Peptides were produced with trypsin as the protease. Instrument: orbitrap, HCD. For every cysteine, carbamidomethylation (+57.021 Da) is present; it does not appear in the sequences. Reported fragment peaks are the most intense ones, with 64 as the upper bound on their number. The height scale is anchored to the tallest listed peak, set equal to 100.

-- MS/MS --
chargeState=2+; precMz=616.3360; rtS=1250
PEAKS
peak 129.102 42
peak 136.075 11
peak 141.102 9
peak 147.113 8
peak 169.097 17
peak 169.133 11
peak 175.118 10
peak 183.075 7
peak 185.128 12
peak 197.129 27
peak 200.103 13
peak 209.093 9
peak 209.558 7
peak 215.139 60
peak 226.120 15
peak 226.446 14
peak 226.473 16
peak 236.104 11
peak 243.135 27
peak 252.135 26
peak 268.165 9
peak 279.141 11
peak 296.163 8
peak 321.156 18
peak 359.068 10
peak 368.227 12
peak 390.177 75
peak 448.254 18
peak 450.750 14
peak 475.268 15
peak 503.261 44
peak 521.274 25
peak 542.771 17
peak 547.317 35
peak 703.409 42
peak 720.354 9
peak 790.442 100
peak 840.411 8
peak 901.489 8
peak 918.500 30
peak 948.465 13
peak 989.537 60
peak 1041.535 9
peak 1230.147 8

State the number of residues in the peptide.
12 residues long.

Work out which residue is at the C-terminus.
That is arginine (R).

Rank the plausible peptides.
EIAQSGVVSVSR (99%)

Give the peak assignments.
y_1 at 175.118, int IA at 185.128, int AQ at 200.103, a_2 at 215.139, b_2 at 243.135, b_3-H2O at 296.163, y_4 at 448.254, y_9-H2O^2+ at 450.750, y_5 at 547.317, y_7 at 703.409, y_8 at 790.442, y_9 at 918.500, y_10 at 989.537

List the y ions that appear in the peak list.
y1, y4, y5, y7, y8, y9 and y10.

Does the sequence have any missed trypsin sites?
None present.

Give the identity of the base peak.
Peak m/z 790.442 -> y_8: the last 8 residues (SGVVSVSR), charge 1+.

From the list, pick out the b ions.
b2.